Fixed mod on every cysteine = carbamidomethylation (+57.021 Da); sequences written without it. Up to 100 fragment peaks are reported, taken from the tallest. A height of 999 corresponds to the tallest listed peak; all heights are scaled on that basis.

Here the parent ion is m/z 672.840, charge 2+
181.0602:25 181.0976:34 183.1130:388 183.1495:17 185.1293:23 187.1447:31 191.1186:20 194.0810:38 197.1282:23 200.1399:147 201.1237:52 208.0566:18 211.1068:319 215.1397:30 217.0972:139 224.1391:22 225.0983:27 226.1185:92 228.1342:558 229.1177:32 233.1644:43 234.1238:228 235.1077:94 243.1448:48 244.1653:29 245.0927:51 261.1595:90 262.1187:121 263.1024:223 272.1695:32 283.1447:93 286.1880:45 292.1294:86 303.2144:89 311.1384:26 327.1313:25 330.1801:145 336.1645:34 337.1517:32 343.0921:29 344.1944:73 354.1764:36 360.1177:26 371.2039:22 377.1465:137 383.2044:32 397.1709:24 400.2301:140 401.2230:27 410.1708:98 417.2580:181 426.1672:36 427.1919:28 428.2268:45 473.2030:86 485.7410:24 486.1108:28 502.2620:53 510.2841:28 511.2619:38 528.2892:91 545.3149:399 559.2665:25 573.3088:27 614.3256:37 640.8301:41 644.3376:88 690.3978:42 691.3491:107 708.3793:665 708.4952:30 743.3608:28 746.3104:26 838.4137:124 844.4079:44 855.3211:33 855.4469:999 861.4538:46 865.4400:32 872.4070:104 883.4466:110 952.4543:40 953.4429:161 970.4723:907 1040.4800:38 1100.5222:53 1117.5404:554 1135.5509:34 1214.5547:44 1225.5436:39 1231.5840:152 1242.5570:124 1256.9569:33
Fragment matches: 303.2144 y2; 417.2580 y3; 545.3149 y4; 708.3793 y5; 855.4469 y6; 428.2268 y6++; 970.4723 y7; 485.7410 y7++; 1117.5404 y8; 1231.5840 y9; 228.1342 b2; 286.1880 y2-NH3; 400.2301 y3-NH3; 528.2892 y4-NH3; 691.3491 y5-NH3; 838.4137 y6-NH3; 952.4543 y7-H2O; 953.4429 y7-NH3; 1100.5222 y8-NH3; 1214.5547 y9-NH3; 211.1068 b2-NH3; 473.2030 b4-NH3; 200.1399 a2; 234.1238 internal NF-CO; 235.1077 internal FD-CO; 243.1448 internal NK; 262.1187 internal NF; 263.1024 internal FD; 283.1447 internal FY-CO; 292.1294 internal YQ; 311.1384 internal FY; 371.2039 internal QNK; 377.1465 internal NFD; 410.1708 internal FDF; 426.1672 internal DFY
Ranking:
1. LNFDFYQNKR (confidence 99%)
Calculated monoisotopic mass: 1343.6622 Da
Intensity explained: 71%
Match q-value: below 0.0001
Taxon: Leishmania mexicana
Stretches of unproven order: K9-R10

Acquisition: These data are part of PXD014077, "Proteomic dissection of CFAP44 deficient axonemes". This one is from Leishmania mexicana MHOM/GT/2001/U1103. For digestion, trypsin was used. Fragmentation by HCD; spectra measured on Q Exactive.